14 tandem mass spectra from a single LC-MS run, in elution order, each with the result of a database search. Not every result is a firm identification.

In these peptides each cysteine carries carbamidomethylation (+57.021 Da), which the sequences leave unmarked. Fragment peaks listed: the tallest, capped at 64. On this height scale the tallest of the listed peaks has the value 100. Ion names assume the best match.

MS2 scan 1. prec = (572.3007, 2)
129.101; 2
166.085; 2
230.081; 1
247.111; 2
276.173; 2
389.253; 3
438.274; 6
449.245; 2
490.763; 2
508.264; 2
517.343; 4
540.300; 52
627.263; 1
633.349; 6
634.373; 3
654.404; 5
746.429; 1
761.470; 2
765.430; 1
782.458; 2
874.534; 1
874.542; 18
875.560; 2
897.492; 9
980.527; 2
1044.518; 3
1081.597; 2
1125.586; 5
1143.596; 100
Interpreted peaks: y3 +LTR = 389.253, y4 +K = 517.343, y5 +H = 654.404, y6 +Q = 782.458, y7 +D = 897.492, y7²⁺ = 449.245, y8 +M(+15.99) = 1044.518, b2 +VM(+15.99) = 247.111, b5 +DQH = 627.263, y6-NH3 = 765.430, y8-CH4SO = 980.527, precursor-CH4SO²⁺ = 540.300, precursor = 1143.596
Hits:
1. VM(+15.99)DQHKLTR (very likely, 90%)
Mass error: +0.2 ppm
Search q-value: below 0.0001
Taxon: Homo sapiens

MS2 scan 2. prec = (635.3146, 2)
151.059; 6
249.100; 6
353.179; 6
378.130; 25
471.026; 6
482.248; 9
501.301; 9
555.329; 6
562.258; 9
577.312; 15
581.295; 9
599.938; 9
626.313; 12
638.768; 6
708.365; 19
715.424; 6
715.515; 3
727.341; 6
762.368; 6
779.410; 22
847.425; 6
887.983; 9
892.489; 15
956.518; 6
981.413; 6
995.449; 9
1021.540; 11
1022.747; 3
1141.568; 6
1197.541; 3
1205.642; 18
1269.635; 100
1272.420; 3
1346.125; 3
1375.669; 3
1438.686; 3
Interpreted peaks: y6 = 708.365, y7 +A = 779.410, y8 +L = 892.489, y9 +E = 1021.540, b3 +TM(+15.99)E = 378.130, b5 +LA = 562.258, y7-NH3 = 762.368, precursor-H2O²⁺ = 626.313
Hits:
1. TM(+15.99)ELAAQSM(+15.99)KK (very likely, 90%)
Mass error: +3.3 ppm
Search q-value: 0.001
Taxon: Homo sapiens

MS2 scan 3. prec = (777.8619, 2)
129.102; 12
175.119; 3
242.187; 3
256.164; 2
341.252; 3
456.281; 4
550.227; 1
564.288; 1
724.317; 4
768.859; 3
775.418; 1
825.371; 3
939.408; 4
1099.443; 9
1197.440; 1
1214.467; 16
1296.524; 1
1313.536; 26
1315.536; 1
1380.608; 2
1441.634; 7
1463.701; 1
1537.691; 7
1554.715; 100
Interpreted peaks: y1 +R = 175.119, y4 +TCK = 564.288, y5 +C = 724.317, y6 +T = 825.371, y7 +N = 939.408, y8 +C = 1099.443, y8²⁺ = 550.227, y9 +D = 1214.467, y10 +V = 1313.536, y11 +K = 1441.634, b2 +IK = 242.187, b3 +V = 341.252, b4 +D = 456.281, b11 = 1380.608, y9-NH3 = 1197.440, y10-NH3 = 1296.524, precursor-H2O²⁺ = 768.859, precursor = 1554.715
Hits:
1. IKVDCNTCTCKR (near certain, 99%)
Mass error: -1.3 ppm
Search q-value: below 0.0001
Taxon: Homo sapiens

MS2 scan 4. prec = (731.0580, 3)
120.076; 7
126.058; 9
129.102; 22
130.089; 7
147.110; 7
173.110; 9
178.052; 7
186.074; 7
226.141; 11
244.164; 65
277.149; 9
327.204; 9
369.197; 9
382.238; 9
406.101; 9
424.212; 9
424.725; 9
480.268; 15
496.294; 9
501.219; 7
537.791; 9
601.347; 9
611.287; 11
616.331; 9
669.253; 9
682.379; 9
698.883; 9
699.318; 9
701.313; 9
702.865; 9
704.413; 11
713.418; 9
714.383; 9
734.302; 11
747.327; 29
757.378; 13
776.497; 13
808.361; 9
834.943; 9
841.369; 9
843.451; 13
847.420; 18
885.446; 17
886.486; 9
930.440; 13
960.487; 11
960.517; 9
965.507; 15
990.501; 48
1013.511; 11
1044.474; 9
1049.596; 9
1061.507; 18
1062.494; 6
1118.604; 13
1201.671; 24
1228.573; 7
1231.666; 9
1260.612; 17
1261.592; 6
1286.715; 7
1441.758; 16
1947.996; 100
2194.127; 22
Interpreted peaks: y2 +PK = 244.164, y9 = 990.501, y10 +K = 1118.604, y11 +L = 1231.666, y11²⁺ = 616.331, b5 = 611.287, b7 +HV = 847.420, b7²⁺ = 424.212, b8 +I = 960.487, b10 +LK = 1201.671, b10²⁺ = 601.347, b17 = 1947.996, y1-H2O = 129.102, y13-H2O²⁺ = 713.418, y17-H2O²⁺ = 960.517, b17-H2O²⁺ = 965.507
Hits:
1. RPDNQHVILKPGDFKSDPK (very likely, 90%)
Mass error: -1.1 ppm
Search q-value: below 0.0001
Taxon: Homo sapiens

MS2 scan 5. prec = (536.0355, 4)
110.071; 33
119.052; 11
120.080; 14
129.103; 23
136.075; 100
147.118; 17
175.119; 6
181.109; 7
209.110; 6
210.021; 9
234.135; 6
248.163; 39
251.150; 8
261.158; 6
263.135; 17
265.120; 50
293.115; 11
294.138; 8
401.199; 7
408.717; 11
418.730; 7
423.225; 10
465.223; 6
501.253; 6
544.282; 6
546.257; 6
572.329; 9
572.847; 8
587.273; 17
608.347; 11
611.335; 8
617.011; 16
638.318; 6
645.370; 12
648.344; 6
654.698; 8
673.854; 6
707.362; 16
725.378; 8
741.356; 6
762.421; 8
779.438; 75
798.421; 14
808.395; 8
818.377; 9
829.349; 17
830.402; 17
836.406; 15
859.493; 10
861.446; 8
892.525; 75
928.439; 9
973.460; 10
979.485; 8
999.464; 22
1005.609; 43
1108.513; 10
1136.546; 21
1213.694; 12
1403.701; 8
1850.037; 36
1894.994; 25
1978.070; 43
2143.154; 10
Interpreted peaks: y2 +TK = 248.163, y6 = 779.438, y7 +L = 892.525, y8 +L = 1005.609, y10 +AH = 1213.694, y16³⁺ = 617.011, y17 +E = 1978.070, b2 +YE = 293.115, b7 = 829.349, b8 +V = 928.439, b9 +A = 999.464, b10 +H = 1136.546, y1-H2O = 129.103, y6-NH3 = 762.421, y14-NH3²⁺ = 859.493, a2 = 265.120, internal HL = 251.150, internal LF = 261.158, immonium H = 110.071, immonium F = 120.080, immonium Y = 136.075
Hits:
1. YEGGREHVAHLLFLRDTK (near certain, 99%)
Mass error: -2.3 ppm
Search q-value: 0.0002
Taxon: Homo sapiens

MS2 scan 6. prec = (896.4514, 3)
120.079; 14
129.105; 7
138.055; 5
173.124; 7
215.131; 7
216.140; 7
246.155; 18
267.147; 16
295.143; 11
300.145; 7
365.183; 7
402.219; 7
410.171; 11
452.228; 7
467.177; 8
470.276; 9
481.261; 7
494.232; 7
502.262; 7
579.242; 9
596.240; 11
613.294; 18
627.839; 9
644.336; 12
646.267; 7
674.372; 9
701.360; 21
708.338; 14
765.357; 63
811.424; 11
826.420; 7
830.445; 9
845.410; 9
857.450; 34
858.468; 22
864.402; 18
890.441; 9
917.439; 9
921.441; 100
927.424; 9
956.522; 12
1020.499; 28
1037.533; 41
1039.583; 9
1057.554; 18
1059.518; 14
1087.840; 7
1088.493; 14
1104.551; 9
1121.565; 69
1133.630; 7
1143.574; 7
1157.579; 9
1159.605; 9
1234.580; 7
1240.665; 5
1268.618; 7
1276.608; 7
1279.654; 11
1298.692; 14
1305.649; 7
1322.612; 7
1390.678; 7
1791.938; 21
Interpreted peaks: y2 +AR = 246.155, y6 = 708.338, y7 +G = 765.357, y9 +GV = 921.441, y10 +V = 1020.499, y11 +T = 1121.565, b2 +FF = 295.143, b3 +D = 410.171, b5 +GE = 596.240, b9 = 1037.533, y7-CH4SO = 701.360, y9-CH4SO = 857.450, y9-H2O²⁺ = 452.228, y10-CH4SO = 956.522, y11-NH3 = 1104.551, y13-H2O²⁺ = 644.336, a2 = 267.147, precursor-H2O³⁺ = 890.441, immonium F = 120.079
Hits:
1. FFDGELTKVPTM(+15.99)ALTVGVGTVM(+15.99)DAR (very likely, 90%)
Mass error: -0.8 ppm
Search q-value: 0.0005
Taxon: Homo sapiens

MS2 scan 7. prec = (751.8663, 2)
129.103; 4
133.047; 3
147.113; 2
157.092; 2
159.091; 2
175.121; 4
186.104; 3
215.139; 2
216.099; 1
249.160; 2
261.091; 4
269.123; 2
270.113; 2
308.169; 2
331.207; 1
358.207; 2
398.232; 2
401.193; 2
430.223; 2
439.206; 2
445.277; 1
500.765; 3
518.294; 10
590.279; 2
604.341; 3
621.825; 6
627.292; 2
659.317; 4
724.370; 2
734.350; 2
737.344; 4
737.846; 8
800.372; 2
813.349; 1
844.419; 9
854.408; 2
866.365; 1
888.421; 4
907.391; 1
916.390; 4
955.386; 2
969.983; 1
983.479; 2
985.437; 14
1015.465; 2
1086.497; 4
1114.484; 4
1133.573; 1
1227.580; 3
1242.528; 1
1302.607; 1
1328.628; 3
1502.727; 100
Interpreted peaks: y1 +R = 175.121, y4 +ELT = 518.294, b3 +(-17.03)-QAS = 270.113, b9 = 985.437, b10 +E = 1114.484, b11 +L = 1227.580, b12 +T = 1328.628, a10 = 1086.497
Hits:
1. (-17.03)-QASLQHHAEELTR (toss-up, 55%)
2. KLPSEDDEAEELK (long shot, 30%)
More than one sequence is compatible with the scan.

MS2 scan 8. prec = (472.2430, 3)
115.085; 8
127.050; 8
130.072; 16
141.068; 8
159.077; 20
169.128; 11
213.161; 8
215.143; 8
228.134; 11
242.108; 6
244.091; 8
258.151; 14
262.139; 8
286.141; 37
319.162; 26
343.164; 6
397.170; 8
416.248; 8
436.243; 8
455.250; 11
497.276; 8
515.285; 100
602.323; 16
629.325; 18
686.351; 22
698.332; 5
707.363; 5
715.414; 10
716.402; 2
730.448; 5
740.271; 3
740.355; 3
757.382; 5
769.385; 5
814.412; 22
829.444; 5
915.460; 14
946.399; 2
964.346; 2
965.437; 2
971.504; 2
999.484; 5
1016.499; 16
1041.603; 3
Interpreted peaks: y2 +DK = 262.139, y3 +G = 319.162, y5 +PV = 515.285, y6 +N = 629.325, y7 +G = 686.351, y8 +A = 757.382, y9 +G = 814.412, y10 +T = 915.460, y11 +T = 1016.499, b3 +ADV = 286.141, y5-H2O = 497.276, y8-NH3 = 740.355, y11-NH3 = 999.484, a2 = 159.077, internal VL = 213.161
Hits:
1. ADVLTTGAGNPVGDK (near certain, 99%)
Mass error: -2.0 ppm
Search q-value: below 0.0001
Taxon: Homo sapiens

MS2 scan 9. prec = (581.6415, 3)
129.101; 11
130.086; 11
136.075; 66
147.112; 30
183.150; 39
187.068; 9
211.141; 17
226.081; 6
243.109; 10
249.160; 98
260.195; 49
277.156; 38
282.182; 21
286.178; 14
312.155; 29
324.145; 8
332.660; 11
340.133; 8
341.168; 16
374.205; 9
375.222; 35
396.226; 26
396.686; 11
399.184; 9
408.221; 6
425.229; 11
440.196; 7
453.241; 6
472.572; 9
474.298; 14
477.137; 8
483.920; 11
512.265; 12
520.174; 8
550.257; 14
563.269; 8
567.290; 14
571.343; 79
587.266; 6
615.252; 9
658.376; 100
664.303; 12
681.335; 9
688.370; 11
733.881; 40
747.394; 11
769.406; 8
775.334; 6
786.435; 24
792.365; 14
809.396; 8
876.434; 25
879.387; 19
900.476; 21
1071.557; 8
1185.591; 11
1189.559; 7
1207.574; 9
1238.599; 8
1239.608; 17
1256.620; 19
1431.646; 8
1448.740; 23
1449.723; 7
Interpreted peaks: y1 +K = 147.112, y2 +I = 260.195, y3 +D = 375.222, y4 +V = 474.298, y5 +P = 571.343, y5²⁺ = 286.178, y6 +S = 658.376, y7 +Q = 786.435, y8 +N = 900.476, y10 +GN = 1071.557, y11 +N = 1185.591, y12 +A = 1256.620, y14²⁺ +PI = 733.881, b2 +LY = 277.156, b3 +P = 374.205, y1-H2O = 129.101, y1-NH3 = 130.086, y7-NH3 = 769.406, y12-H2O = 1238.599, y12-NH3 = 1239.608, y14-H2O = 1448.740, y14-NH3 = 1449.723, a2 = 249.160, internal NQ = 243.109, internal PIA = 282.182, internal PVD = 312.155, internal PIAN = 396.226, internal SPVD = 399.184, internal PIANG = 453.241, internal PIANGN = 567.290, immonium Y = 136.075
Hits:
1. LYPIANGNNQSPVDIK (near certain, 99%)
Mass error: +1.6 ppm
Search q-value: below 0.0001
Taxon: Homo sapiens

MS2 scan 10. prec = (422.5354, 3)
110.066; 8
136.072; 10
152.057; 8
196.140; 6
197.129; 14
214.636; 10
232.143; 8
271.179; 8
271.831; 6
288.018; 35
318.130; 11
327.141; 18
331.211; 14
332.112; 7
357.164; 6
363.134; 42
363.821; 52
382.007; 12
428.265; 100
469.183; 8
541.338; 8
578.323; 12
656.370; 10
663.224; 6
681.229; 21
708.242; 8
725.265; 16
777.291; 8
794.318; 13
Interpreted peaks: y2 +GR = 232.143, y5 +VLP = 541.338, y5²⁺ = 271.179, b6 = 725.265, b6-NH3 = 708.242
Hits:
1. CTYDANVLPGR (toss-up, 60%)

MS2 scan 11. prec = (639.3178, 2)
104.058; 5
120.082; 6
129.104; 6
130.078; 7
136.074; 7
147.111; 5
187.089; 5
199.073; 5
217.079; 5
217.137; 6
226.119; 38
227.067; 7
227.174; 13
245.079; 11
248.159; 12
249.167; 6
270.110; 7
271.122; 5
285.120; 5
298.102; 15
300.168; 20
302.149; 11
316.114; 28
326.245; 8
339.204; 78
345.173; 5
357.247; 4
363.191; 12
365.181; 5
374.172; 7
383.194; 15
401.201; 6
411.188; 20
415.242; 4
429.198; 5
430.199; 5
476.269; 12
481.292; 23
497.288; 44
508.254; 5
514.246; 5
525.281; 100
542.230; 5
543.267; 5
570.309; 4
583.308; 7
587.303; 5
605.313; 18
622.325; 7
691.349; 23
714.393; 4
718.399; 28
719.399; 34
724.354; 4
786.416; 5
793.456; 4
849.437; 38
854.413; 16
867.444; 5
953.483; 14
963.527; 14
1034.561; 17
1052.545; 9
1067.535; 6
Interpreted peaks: y1 +K = 147.111, y2 +T = 248.159, y3 +D = 363.191, y4 +L = 476.269, y5 +E = 605.313, y6 +L = 718.399, y7 +M = 849.437, b2 +ED = 245.079, b3 +A = 316.114, b4 +L = 429.198, y3-H2O = 345.173, y5-H2O = 587.303, b2-H2O = 227.067, b3-H2O = 298.102, b4-H2O = 411.188, b5-H2O = 542.230, a2 = 217.079, a4 = 401.201, internal MLE = 374.172
Hits:
1. EDALMLELDTK (near certain, 99%)
Mass error: -0.8 ppm
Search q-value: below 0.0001
Taxon: Homo sapiens

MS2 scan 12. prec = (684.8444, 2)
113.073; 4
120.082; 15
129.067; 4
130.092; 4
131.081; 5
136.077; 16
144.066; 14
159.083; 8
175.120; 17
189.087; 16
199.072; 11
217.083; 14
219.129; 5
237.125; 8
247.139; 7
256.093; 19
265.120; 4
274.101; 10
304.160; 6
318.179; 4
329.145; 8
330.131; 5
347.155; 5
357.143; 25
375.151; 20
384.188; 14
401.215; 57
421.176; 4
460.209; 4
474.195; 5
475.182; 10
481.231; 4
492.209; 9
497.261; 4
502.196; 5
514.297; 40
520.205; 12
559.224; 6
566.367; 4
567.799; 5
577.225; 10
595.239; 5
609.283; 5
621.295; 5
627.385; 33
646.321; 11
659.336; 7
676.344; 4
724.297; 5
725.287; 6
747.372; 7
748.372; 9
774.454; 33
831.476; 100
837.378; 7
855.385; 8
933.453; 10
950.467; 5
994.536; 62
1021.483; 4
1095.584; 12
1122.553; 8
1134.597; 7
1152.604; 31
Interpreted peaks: y1 +R = 175.120, y2 +E = 304.160, y3 +P = 401.215, y4 +L = 514.297, y5 +L = 627.385, y6 +F = 774.454, y7 +G = 831.476, y8 +Y = 994.536, y9 +T = 1095.584, y10 +G = 1152.604, b2 +DT = 217.083, b3 +G = 274.101, b4 +T = 375.151, b6 +YG = 595.239, b8 +FL = 855.385, y3-NH3 = 384.188, y10-H2O = 1134.597, y10-H2O²⁺ = 567.799, b2-H2O = 199.072, b3-H2O = 256.093, b4-H2O = 357.143, b5-H2O = 520.205, b6-H2O = 577.225, b7-H2O = 724.297, b8-H2O = 837.378, b9-H2O = 950.467, a2 = 189.087, a4 = 347.155, internal TY-CO = 237.125, internal TY = 265.120, internal GFL = 318.179, immonium F = 120.082, immonium Y = 136.077
Hits:
1. DTGTYGFLLPER (near certain, 99%)
Mass error: +1.5 ppm
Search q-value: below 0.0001
Taxon: Homo sapiens

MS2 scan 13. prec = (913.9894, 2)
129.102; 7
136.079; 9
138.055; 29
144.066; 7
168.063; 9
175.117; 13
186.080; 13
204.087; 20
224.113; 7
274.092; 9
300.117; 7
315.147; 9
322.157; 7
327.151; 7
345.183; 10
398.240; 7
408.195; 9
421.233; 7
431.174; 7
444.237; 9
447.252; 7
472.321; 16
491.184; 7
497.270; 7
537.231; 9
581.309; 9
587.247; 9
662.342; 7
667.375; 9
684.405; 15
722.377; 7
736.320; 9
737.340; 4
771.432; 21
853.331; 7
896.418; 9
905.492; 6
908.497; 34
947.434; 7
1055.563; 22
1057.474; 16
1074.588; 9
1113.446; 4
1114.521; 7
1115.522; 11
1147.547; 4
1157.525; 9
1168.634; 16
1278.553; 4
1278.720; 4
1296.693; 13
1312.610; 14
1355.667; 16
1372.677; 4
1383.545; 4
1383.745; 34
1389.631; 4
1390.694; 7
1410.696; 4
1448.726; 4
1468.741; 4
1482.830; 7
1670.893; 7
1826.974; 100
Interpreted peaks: y1 +R = 175.117, y4 +LAI = 472.321, y6 +PD = 684.405, y7 +S = 771.432, y8 +H = 908.497, y9 +F = 1055.563, y10 +I = 1168.634, y11 +Q = 1296.693, y12 +S = 1383.745, y13 +V = 1482.830, y15 +TS = 1670.893, b4 = 345.183, b5 +V = 444.237, b13 = 1355.667, b14 +L = 1468.741, y6-NH3 = 667.375, y11-H2O = 1278.720, a2 = 129.102, precursor-NH3²⁺ = 905.492, precursor = 1826.974, internal SPD = 300.117
Hits:
1. GVTSVSQIFHSPDLAIR (near certain, 99%)
Mass error: -2.4 ppm
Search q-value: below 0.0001
Taxon: Homo sapiens

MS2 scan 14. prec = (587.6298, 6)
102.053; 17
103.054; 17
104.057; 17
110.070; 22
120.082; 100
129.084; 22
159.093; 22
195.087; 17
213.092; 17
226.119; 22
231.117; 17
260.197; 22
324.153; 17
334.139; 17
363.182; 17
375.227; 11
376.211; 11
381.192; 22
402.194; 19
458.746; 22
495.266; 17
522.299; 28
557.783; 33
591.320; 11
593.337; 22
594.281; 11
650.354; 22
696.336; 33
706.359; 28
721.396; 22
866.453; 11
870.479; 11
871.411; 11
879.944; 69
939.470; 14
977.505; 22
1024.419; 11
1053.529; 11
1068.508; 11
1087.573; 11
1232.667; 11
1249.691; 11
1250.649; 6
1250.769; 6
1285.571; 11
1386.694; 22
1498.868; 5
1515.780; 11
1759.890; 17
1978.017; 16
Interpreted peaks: y2 +LK = 260.197, y3 +D = 375.227, y4 +F = 522.299, y5 +A = 593.337, y6 +G = 650.354, y7 +A = 721.396, y10 +GAQ = 977.505, y11²⁺ +H = 557.783, b3 +DKH = 381.192, b6 +PDL = 706.359, b8²⁺ +PL = 458.746, b12 = 1386.694, b16²⁺ = 879.944, b2-H2O = 226.119, b3-H2O = 363.182, internal HG = 195.087, internal GEF = 334.139, immonium H = 110.070, immonium F = 120.082, immonium W = 159.093
Hits:
1. DKHPDLPLAVYHVSGEFAMLWHGAQAGAFDLK (very likely, 90%)
Mass error: -1.3 ppm
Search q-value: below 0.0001
Taxon: Homo sapiens

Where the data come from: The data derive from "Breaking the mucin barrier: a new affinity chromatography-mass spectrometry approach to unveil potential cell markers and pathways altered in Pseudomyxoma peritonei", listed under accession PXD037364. Species in the dataset: Homo sapiens and Trypanosoma cruzi cruzi. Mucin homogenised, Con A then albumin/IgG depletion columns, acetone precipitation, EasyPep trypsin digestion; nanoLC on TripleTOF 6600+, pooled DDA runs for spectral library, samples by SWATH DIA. The proteins were cleaved with trypsin. Which instrument? TripleTOF 6600.